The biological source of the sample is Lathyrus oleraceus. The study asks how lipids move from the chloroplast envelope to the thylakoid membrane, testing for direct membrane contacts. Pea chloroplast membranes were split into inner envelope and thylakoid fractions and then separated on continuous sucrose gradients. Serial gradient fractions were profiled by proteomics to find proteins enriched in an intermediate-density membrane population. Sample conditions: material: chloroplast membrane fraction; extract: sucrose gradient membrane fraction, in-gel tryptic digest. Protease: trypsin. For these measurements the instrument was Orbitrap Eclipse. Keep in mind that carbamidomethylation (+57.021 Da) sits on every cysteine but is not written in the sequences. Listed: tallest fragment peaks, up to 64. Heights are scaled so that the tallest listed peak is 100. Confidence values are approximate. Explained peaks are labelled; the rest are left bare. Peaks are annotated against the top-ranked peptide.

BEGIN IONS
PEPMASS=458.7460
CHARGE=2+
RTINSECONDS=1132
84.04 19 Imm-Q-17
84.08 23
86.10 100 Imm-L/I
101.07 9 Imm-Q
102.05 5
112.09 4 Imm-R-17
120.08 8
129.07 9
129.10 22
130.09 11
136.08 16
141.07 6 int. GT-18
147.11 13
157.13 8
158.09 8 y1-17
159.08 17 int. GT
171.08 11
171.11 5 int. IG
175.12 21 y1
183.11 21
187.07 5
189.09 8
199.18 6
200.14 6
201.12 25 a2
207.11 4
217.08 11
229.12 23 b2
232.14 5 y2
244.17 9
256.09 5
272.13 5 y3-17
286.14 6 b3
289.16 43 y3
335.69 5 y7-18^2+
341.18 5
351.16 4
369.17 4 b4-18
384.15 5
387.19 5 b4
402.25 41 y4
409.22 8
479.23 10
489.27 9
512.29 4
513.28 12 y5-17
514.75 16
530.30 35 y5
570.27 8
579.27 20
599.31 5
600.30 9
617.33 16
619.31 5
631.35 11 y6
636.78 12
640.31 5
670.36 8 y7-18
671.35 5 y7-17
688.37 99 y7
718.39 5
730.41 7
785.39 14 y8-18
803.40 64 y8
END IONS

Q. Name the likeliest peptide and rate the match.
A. LN(+0.98)GTQIGGR [high, 99%]

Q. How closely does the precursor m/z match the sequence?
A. Calculated m/z 458.7460 implies an error of +0.1 ppm.

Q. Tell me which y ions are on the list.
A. y1, y2, y3, y4, y5, y6, y7 and y8.

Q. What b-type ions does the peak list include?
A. b2, b3 and b4.